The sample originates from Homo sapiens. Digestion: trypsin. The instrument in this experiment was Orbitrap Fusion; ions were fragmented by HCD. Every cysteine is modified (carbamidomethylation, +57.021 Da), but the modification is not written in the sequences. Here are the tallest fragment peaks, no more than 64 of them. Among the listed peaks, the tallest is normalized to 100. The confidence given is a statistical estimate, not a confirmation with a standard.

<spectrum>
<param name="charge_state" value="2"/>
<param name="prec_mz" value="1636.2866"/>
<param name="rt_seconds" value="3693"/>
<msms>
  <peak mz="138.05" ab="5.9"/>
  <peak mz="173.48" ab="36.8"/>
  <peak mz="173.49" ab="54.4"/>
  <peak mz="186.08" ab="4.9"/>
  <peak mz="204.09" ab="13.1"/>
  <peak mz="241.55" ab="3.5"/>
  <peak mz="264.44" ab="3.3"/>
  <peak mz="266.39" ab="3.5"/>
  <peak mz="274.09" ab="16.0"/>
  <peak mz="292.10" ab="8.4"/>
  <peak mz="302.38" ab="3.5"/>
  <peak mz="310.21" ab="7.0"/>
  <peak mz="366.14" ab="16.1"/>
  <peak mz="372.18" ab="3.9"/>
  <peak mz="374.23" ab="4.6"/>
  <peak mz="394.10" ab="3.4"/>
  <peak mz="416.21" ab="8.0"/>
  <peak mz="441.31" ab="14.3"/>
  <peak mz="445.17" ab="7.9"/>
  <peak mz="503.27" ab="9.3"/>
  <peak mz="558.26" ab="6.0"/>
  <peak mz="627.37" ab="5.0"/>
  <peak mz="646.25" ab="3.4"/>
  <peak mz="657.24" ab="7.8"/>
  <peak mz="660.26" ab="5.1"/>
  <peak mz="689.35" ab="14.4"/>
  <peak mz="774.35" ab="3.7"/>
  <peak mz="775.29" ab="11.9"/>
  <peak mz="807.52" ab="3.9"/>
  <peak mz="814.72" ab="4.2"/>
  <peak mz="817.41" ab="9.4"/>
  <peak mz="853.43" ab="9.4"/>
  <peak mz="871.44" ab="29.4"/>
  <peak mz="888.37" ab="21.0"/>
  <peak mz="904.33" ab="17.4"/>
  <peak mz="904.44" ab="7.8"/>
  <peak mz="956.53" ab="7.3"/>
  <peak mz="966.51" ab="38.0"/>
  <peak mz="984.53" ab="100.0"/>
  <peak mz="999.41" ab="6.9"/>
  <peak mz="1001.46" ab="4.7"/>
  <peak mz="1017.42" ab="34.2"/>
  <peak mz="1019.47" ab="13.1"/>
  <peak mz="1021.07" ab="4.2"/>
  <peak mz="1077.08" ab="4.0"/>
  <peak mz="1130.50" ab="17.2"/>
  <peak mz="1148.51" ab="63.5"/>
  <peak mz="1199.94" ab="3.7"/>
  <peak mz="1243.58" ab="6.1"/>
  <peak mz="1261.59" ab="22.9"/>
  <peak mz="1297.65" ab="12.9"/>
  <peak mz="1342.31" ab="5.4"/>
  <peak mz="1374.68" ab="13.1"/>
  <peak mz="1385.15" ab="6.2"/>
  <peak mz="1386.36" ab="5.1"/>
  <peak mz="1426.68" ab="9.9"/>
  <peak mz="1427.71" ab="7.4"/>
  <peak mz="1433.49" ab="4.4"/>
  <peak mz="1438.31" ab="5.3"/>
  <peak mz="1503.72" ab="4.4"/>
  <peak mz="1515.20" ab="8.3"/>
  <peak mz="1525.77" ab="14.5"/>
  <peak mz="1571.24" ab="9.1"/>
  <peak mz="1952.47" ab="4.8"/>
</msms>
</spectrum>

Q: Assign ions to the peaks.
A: 374.23 (y3 +EIL); 503.27 (y4 +E); 689.35 (y5 +W); 817.41 (y6 +Q); 904.44 (y7 +S); 1019.47 (y8 +D); 1148.51 (y9 +E); 1261.59 (y10 +I); 1374.68 (y11 +L); 1503.72 (y12 +E); 441.31 (b4); 627.37 (b6 +GE); 871.44 (b8 +ED); 984.53 (b9 +L); 1297.65 (b12 +PSE); 1426.68 (b13 +E); 1525.77 (b14 +V); 1001.46 (y8-H2O); 1130.50 (y9-H2O); 1243.58 (y10-H2O); 310.21 (b3-H2O); 853.43 (b8-H2O); 966.51 (b9-H2O); 956.53 (a9); 372.18 (int. EEI); 445.17 (int. WEE); 558.26 (int. WEEI)

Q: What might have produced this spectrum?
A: LTIIGEEDLPSEEVDQELIEDSQWEEIL
ID confidence: confident, 99%
Also possible: none found

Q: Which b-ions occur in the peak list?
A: b4, b6, b8, b9, b12, b13 and b14.

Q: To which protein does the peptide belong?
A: 3'(2'),5'-bisphosphate nucleotidase 1 (BPNT1, O95861), residues 69 to 96.

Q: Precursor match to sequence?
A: The calculated m/z is 1636.2850, so the error is +1.0 ppm.

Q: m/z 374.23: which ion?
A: That peak, m/z 374.23, is y3: the last 3 residues (EIL), charge 1+.